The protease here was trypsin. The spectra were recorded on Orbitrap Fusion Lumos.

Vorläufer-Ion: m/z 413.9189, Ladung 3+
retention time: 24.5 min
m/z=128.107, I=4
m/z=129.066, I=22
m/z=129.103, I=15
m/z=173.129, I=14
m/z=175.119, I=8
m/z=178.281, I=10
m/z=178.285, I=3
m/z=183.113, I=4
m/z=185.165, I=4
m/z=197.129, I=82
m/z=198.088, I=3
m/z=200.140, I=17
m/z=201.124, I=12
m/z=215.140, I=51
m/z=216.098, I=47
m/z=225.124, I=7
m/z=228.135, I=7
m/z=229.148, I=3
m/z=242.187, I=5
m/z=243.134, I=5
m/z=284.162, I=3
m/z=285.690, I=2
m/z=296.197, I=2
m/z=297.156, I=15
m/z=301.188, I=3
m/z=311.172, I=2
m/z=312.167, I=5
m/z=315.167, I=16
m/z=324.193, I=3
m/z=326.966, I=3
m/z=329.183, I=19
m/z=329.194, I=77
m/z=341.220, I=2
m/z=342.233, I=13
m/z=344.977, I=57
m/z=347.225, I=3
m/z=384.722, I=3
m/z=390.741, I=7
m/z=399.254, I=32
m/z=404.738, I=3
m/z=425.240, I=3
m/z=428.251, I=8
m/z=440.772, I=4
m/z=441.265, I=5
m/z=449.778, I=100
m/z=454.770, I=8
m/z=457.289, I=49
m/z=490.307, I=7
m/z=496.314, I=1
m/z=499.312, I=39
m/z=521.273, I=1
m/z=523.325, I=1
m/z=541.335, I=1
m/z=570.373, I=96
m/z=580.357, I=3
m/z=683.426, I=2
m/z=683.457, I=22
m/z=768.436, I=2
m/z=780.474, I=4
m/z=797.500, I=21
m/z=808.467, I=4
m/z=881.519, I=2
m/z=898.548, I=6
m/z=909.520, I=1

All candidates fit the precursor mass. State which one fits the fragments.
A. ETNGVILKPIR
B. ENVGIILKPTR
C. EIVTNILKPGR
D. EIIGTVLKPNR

Candidate C, EIVTNILKPGR. b and y ion matches: 2 for A, 1 for B, 14 for C and 3 for D.

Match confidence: 99%
Peak annotations: 173.129 (internal-VT-CO) | 175.119 (y1) | 183.113 (internal-VT-H2O) | 198.088 (internal-TN-H2O) | 200.140 (internal-NI-CO) | 201.124 (internal-VT) | 215.140 (a2) | 216.098 (internal-TN) | 225.124 (b2-H2O) | 228.135 (internal-NI) | 229.148 (y4++) | 242.187 (internal-LK) | 243.134 (b2) | 285.690 (y5++) | 297.156 (internal-VTN-H2O) | 311.172 (internal-TNI-H2O) | 312.167 (y3-NH3) | 315.167 (internal-VTN) | 324.193 (b3-H2O) | 329.183 (internal-TNI) | 329.194 (y3) | 341.220 (internal-NIL) | 342.233 (y6++) | 390.741 (y7-NH3++) | 399.254 (y7++) | 425.240 (b4-H2O) | 428.251 (internal-IVTN) | 440.772 (y8-H2O++) | 441.265 (y8-NH3++) | 449.778 (y8++) | 457.289 (y4) | 490.307 (y9-H2O++) | 499.312 (y9++) | 570.373 (y5) | 683.457 (y6) | 780.474 (y7-NH3) | 797.500 (y7) | 881.519 (y8-NH3) | 898.548 (y8)